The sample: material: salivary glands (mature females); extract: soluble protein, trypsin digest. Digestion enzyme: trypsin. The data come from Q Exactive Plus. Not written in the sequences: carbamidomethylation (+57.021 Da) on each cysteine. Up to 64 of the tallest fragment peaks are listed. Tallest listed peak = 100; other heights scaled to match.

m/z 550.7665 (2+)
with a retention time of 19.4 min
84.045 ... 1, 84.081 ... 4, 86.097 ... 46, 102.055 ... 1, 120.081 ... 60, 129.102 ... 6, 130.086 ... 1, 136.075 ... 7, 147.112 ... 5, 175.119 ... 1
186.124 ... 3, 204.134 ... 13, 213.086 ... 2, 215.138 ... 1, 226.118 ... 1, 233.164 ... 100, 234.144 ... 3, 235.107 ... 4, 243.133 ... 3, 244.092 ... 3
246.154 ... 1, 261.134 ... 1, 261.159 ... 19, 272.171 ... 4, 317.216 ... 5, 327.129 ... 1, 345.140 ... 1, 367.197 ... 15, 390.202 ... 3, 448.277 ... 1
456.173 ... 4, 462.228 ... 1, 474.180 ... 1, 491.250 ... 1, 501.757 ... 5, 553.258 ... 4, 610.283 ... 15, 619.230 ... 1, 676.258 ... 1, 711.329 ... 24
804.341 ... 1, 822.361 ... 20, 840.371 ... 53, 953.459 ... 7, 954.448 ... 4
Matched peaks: none
Proposed peptide: not identified